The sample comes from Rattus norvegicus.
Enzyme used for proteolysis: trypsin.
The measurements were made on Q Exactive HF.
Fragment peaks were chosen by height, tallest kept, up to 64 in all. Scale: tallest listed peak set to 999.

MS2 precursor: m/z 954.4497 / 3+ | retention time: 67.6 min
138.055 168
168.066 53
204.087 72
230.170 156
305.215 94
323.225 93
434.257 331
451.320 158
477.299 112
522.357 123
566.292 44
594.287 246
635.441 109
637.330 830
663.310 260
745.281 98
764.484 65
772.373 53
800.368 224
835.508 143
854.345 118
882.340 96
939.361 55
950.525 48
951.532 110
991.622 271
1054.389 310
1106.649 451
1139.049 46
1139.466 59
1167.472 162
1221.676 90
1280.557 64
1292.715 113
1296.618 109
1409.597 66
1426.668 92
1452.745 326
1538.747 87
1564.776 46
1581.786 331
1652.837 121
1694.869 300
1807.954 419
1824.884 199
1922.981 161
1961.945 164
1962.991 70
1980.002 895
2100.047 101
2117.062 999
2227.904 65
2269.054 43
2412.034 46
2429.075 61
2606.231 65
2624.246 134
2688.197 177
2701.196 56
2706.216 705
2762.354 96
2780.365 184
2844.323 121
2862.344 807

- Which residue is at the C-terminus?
  Lysine, i.e. K.

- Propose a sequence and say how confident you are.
  * [TMTpro]-EC[Trioxidation]C[Carbamidomethyl]HGDLLEC[Carbamidomethyl]ADDRAELAK[TMTpro]: 90%

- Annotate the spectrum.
  305.22,cleaved tag
434.26,b1
451.32,y1
522.36,y2
635.44,y3
745.28,b3
764.48,y4
854.35,a4
882.34,b4
939.36,b5
991.62,y6
1054.39,b6
1106.65,y7
1139.05,y17++
1167.47,b7
1221.68,y8
1280.56,b8
1292.72,y9
1409.60,b9
1452.75,y10
1581.79,y11
1694.87,y12
1807.95,y13
1922.98,y14
1962.99,y15-NH3
1980.00,y15
2100.05,y16-NH3
2117.06,y16

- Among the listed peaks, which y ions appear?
  y1, y2, y3, y4, y6, y7, y8, y9, y10, y11, y12, y13, y14, y15, y16 and y17.

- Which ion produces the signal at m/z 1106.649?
  Ion y7 is the peak at m/z 1106.649: the last 7 residues (DRAELAK), charge 1+.

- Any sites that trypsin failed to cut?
  1 in total, after R14.